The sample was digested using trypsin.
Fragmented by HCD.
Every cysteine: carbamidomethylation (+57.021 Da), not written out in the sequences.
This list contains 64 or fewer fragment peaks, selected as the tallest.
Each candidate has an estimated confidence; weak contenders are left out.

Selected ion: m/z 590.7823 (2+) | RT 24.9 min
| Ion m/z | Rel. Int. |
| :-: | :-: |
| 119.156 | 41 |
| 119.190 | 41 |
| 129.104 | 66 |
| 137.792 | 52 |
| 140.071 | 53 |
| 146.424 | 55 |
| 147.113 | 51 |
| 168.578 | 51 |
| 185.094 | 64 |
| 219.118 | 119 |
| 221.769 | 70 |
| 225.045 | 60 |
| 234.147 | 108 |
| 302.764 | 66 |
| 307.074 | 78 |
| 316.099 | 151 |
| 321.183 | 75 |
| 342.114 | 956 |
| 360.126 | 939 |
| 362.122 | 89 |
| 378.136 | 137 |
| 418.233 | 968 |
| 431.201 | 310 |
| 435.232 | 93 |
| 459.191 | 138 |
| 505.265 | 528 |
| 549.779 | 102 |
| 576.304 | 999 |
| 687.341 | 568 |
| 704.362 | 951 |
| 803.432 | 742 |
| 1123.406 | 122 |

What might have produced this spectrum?
1. ETM(+15.99)VQASPSSK [very high]

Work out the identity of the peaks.
129.104 y1-H2O, 147.113 y1, 185.094 internal SP, 234.147 y2, 321.183 y3, 360.126 b3-H2O, 378.136 b3, 418.233 y4, 459.191 b4-H2O, 505.265 y5, 576.304 y6, 687.341 y7-NH3, 704.362 y7, 803.432 y8

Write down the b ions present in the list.
b3.

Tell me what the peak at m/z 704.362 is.
The peak at m/z 704.362 comes from y7, that is, the last 7 residues (QASPSSK), charge 1+.

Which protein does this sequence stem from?
Dapper homolog 2 (DACT2, Q5SW24), residues 435 to 445.

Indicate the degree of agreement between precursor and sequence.
The mass error is +5.0 ppm, as the calculated m/z is 590.7794.